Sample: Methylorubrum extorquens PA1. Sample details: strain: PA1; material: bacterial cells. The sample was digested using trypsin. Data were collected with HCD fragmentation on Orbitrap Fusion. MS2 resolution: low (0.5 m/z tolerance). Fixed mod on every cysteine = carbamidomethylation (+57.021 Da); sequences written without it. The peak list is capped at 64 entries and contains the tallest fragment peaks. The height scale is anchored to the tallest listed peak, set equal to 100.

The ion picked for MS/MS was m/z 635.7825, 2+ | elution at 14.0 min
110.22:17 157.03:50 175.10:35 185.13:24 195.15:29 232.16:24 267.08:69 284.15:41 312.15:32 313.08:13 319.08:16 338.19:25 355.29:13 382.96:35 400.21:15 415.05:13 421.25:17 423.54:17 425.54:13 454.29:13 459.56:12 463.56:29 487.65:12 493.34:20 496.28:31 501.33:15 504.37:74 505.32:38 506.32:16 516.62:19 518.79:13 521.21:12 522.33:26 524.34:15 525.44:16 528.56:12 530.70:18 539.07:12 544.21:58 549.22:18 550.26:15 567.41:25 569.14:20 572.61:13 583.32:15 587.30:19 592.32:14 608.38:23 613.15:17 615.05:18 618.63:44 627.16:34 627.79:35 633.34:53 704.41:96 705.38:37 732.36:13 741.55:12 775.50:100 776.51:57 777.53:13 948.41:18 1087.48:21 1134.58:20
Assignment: HGQTDWNAEGR
Certainty: 0.90
Modifications: none | Molecular formula: C52H75N19O19 | Precursor error: +1.4 ppm | Cleavages seen: 6 of 10 | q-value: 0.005 | Taxon: Methylorubrum extorquens | Measured neutral mass: 1269.550 Da | Residues the ladder does not order: T4-D5, W6-E9
Matched peaks: 157.03 (y1-H2O) | 175.10 (y1) | 195.15 (b2) | 232.16 (y2) | 521.21 (b5-H2O) | 522.33 (b5-NH3) | 539.07 (b5 or y9++) | 567.41 (y10++) | 627.16 (p-H2O++) | 732.36 (y6) | 948.41 (y8)